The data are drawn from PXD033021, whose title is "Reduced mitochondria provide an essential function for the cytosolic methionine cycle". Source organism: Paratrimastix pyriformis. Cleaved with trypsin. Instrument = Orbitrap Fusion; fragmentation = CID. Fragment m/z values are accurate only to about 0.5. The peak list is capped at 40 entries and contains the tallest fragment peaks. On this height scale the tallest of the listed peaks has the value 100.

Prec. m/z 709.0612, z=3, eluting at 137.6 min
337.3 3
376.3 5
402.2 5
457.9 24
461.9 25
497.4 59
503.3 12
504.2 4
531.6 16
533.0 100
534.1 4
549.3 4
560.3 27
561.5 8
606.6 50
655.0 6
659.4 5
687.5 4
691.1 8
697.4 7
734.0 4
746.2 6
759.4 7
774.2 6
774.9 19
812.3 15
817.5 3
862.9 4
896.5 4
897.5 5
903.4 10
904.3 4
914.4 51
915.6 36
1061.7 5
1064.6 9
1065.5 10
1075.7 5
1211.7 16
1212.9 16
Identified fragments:
y3 402.2
y9 2+ 457.9
b6 2+ 461.9
b7 2+ 497.4
y4 503.3
y4 M+1 504.2
y10 2+ 531.6
b8 2+ 533.0
b3 549.3
y5 560.3
y5 M+1 561.5
b9 2+ 606.6
b10 2+ 655.0
y6 659.4
b12 2+ 734.0
b5 759.4
b14 2+ 812.3
y8 817.5
y9-H2O 896.5
y9-NH3 897.5
b16-H2O 2+ or b16-NH3 2+ 903.4
y9 914.4
y9 M+1 915.6
y10 1061.7
b8 1064.6
b9 1211.7
Best candidate: (tmt)-TFAPLYAAFPASVGTVQR
Reliability: firm, 99%
PTMs: a TMT 6/10/11-plex tag on the N-terminus
Error: +2.2 ppm
Explained intensity: 84%
Residues the ladder does not order: T1-A3, P4-L5, A11-S12, V16-R18